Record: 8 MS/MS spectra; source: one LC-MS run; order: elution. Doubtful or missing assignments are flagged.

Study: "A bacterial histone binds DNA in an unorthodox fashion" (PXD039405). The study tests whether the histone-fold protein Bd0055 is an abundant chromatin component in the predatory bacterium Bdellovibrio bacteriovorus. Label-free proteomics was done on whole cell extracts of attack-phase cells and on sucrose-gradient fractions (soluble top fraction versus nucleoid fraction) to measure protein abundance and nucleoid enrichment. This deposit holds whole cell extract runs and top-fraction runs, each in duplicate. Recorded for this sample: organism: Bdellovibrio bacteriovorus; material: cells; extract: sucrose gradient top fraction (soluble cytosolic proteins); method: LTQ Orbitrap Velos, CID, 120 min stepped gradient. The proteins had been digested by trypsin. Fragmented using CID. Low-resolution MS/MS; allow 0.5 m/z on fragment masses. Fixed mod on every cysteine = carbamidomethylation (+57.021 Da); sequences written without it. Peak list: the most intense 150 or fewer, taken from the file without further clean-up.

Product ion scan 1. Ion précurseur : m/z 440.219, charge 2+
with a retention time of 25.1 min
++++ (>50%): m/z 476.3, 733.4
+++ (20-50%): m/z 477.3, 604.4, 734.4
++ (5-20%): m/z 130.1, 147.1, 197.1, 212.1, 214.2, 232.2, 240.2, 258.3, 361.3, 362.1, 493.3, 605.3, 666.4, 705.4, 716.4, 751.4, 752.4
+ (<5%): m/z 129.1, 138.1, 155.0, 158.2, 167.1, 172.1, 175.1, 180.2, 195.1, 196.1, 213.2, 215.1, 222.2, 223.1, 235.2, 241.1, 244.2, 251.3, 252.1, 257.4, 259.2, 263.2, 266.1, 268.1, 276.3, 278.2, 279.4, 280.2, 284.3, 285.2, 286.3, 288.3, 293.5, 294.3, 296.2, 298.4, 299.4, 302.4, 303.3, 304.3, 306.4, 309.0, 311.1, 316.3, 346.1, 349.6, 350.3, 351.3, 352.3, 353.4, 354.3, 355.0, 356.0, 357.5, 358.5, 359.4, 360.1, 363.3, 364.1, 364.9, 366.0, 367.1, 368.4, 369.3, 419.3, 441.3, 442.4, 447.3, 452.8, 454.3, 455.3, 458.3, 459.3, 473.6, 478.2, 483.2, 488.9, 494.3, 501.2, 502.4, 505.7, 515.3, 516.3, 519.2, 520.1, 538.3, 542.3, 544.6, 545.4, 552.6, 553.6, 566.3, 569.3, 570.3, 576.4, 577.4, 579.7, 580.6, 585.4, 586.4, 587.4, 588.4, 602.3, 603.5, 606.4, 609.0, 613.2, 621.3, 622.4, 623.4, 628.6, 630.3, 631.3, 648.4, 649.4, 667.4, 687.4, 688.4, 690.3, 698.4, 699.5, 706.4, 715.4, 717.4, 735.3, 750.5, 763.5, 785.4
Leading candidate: GRFDQEK - medium, 75% or none of these - very low, 25%
Assigned peaks:
476.3  b_4
733.4  b_6
604.4  b_5
477.3  b_4 isotope
734.4  b_6 isotope
705.4  a_6
605.3  b_5 isotope
666.4  y_5
147.1  y_1
197.1  b_2-NH3
130.1  y_1-NH3
716.4  b_6-NH3
361.3  b_3
214.2  b_2
129.1  y_1-H2O
587.4  b_5-NH3
667.4  y_5 isotope
276.3  y_2
717.4  b_6-NH3 isotope
588.4  b_5-NH3 isotope

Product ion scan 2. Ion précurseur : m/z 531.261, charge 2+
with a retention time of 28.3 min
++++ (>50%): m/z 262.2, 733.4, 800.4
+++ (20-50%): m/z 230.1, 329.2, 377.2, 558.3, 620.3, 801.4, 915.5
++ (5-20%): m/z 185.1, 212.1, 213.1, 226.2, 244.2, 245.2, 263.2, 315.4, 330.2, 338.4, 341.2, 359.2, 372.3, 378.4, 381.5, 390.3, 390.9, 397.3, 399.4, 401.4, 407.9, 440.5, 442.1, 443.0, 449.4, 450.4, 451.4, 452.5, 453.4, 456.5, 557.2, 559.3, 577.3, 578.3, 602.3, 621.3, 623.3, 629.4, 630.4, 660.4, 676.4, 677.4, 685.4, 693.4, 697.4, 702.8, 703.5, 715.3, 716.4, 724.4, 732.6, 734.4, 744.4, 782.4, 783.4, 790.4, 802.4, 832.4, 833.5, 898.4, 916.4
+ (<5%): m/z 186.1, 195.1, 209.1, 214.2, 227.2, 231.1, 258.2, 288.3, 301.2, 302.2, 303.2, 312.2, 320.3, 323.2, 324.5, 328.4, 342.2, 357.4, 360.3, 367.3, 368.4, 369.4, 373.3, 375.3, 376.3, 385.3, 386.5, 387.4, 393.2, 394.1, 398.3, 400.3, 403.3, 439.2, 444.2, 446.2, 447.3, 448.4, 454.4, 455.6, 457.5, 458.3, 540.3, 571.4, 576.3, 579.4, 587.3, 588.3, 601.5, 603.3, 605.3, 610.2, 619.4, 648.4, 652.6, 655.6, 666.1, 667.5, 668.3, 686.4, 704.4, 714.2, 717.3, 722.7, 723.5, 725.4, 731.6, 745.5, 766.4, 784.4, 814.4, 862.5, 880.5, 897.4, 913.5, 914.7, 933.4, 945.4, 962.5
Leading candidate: KAEIDENSR - low, 50% or none of these - low, 50%
Assigned peaks:
800.4  b_7
733.4  y_6
262.2  y_2
801.4  b_7 isotope
620.3  y_5
329.2  b_3
915.5  y_8-H2O
734.4  y_6 isotope
715.3  y_6-H2O
244.2  y_2-H2O or y_4-H2O^2
783.4  b_7-NH3
602.3  y_5-H2O
621.3  y_5 isotope
557.2  b_5
359.2  y_3-NH3
782.4  b_7-H2O
540.3  b_5-NH3
933.4  y_8
301.2  a_3
312.2  b_3-NH3
784.4  b_7-NH3 isotope
360.3  y_3-NH3 isotope

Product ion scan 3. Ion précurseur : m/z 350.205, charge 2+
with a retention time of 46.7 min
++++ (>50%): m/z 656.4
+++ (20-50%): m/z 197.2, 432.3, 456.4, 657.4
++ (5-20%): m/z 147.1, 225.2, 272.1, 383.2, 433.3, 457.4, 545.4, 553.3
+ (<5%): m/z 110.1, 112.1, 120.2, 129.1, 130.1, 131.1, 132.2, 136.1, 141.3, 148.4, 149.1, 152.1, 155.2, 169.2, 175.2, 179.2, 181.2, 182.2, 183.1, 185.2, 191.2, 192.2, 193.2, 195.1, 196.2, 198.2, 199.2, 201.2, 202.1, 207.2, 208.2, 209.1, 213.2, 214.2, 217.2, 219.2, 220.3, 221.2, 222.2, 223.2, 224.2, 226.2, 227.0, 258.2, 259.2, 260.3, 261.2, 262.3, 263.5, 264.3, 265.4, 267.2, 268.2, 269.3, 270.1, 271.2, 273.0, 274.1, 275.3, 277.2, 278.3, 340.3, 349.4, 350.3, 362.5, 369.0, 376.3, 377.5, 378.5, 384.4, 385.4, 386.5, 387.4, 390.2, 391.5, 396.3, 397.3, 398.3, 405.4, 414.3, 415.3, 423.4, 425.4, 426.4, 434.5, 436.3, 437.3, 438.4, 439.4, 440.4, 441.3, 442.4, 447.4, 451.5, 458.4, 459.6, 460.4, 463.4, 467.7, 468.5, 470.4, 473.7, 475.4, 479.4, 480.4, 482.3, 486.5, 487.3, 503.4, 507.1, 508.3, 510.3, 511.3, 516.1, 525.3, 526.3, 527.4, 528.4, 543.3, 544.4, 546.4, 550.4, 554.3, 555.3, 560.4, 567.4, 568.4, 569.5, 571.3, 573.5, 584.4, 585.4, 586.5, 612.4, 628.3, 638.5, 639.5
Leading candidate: no reliable match

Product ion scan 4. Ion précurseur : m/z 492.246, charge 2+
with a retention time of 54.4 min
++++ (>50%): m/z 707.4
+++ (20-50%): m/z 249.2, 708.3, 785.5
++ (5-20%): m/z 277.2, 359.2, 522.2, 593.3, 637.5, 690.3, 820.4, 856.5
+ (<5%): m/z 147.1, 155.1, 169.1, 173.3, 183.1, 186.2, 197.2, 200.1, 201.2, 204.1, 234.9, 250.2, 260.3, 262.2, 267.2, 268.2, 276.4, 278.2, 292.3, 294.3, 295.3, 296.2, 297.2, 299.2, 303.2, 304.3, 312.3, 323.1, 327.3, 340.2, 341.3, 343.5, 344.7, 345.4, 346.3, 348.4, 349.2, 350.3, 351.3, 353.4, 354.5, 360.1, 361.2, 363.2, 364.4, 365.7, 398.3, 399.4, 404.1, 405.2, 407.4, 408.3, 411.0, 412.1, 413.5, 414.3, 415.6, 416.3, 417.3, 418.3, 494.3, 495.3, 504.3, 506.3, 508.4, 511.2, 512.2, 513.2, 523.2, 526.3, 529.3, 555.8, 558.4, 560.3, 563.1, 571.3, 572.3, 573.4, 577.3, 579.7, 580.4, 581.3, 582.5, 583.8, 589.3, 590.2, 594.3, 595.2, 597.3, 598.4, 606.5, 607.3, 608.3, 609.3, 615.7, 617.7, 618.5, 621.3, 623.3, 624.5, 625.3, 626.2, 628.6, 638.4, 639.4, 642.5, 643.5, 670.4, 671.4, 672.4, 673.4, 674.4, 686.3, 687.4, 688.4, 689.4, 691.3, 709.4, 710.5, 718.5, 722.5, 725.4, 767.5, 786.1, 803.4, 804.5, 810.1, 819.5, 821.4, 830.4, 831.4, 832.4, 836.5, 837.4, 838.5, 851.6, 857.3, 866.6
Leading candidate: YLNAYPDK - high, 98%
Mods: none
Taxon: Bdellovibrio bacteriovorus
Assigned peaks:
707.4  y_6
249.2  a_2
708.3  y_6 isotope
277.2  b_2
593.3  y_5
522.2  y_4
359.2  y_3
690.3  y_6-NH3
594.3  y_5 isotope
411.0  y_7^2
625.3  b_5
608.3  b_5-NH3
523.2  y_4 isotope
360.1  y_3 isotope
691.3  y_6-NH3 isotope
626.2  b_5 isotope
609.3  b_5-NH3 isotope

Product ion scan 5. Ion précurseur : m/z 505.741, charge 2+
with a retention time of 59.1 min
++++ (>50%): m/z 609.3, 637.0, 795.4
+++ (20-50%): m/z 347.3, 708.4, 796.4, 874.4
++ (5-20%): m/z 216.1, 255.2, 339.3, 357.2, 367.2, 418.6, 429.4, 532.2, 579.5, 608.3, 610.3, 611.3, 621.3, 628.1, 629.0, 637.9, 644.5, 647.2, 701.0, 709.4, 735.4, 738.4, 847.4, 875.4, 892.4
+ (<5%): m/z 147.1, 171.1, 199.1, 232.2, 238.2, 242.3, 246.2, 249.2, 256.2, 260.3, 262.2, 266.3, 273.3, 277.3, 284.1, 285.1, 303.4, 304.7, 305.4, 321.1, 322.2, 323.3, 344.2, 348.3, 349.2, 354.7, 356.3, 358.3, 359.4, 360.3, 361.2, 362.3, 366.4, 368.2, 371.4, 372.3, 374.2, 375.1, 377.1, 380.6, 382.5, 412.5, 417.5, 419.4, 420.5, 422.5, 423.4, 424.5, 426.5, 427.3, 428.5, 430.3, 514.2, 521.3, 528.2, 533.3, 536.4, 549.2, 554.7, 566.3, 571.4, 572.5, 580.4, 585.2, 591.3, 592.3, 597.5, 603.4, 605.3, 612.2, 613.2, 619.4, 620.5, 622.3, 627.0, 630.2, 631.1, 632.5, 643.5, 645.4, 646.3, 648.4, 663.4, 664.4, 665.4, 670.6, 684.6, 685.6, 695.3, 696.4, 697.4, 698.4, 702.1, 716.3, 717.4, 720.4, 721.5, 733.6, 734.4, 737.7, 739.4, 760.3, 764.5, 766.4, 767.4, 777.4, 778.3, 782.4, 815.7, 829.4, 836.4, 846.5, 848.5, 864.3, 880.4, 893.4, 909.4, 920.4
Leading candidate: TNGEFDSLK - fairly high, 95%
Mods: none
Taxon: Bdellovibrio bacteriovorus
Assigned peaks:
795.4  y_7
609.3  y_5
796.4  y_7 isotope
347.3  y_3
738.4  y_6
610.3  y_5 isotope
216.1  b_2
892.4  y_8-NH3
647.2  b_6-NH3
255.2  b_3-H2O
532.2  b_5-NH3
739.4  y_6 isotope
893.4  y_8-NH3 isotope
199.1  b_2-NH3
260.3  y_2
720.4  y_6-H2O
646.3  b_6-H2O
591.3  y_5-H2O
864.3  b_8
147.1  y_1
664.4  b_6
777.4  y_7-H2O
648.4  b_6-NH3 isotope
665.4  b_6 isotope

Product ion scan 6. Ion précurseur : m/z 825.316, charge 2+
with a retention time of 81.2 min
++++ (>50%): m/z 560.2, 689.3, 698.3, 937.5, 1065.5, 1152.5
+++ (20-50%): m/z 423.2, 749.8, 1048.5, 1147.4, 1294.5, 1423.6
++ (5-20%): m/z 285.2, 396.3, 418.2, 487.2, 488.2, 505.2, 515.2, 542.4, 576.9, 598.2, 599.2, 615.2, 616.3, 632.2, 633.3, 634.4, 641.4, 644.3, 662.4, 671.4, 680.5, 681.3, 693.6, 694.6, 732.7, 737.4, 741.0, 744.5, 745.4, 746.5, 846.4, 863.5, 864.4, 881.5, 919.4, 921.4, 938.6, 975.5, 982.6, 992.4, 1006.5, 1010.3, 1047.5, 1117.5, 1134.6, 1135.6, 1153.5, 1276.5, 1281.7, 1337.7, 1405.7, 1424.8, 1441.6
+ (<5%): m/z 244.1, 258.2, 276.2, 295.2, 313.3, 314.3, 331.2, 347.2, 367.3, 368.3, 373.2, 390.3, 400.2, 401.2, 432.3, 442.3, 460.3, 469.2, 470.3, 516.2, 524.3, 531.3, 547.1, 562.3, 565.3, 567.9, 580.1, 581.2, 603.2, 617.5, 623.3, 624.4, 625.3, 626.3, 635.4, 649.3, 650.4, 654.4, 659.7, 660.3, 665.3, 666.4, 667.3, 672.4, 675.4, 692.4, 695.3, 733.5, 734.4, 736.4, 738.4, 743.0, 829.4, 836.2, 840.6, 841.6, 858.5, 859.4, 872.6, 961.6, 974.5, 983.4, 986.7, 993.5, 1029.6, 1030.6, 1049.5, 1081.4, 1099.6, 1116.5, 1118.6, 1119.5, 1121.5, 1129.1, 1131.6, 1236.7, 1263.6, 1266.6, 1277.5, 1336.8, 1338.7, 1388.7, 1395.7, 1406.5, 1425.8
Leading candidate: not identified

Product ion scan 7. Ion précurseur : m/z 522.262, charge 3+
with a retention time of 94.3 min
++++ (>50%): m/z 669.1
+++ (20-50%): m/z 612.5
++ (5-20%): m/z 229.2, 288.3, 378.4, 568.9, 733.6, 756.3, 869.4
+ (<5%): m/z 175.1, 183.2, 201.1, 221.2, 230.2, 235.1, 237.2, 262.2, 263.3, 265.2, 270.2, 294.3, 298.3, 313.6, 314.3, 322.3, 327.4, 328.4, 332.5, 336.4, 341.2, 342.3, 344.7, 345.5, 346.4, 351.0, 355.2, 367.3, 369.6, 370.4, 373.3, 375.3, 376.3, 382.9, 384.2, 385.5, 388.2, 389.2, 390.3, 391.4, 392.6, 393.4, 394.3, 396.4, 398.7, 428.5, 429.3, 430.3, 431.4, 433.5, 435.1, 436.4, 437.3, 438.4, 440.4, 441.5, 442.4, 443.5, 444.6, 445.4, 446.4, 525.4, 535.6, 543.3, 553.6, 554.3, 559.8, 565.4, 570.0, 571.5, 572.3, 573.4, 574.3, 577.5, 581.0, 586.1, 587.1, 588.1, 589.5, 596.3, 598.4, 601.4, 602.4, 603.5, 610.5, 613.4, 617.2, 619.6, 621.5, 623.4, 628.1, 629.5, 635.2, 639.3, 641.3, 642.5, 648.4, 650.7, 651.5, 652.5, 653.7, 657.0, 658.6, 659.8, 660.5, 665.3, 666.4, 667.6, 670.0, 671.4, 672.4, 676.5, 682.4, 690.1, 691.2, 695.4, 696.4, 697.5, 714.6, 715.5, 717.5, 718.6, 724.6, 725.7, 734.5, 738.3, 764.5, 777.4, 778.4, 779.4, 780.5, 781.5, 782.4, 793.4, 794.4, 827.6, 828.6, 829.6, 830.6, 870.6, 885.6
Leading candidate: no confident match

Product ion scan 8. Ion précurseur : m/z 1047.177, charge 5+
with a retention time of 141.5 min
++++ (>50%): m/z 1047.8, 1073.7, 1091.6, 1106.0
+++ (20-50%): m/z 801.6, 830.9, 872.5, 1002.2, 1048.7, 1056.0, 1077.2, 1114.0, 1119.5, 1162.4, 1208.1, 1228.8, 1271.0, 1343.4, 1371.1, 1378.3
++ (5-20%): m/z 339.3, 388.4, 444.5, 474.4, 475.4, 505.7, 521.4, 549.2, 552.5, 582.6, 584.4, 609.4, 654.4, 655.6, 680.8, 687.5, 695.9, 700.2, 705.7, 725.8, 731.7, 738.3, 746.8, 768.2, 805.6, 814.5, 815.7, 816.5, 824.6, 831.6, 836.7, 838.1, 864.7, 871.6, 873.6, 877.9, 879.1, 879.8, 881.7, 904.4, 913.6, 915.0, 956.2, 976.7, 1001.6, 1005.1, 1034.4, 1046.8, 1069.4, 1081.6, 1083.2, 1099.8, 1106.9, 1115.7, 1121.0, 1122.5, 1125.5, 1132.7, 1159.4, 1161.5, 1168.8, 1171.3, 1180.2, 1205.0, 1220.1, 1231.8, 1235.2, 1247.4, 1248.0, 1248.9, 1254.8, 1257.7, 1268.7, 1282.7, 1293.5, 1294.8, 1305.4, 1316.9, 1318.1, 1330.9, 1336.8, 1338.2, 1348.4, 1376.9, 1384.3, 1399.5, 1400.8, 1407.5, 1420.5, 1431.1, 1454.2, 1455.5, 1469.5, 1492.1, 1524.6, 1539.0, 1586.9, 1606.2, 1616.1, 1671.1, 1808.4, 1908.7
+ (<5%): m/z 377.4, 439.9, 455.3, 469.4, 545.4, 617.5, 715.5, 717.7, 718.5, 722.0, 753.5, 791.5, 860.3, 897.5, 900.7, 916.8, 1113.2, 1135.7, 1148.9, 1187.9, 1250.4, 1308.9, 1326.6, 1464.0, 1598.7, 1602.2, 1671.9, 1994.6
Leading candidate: unidentified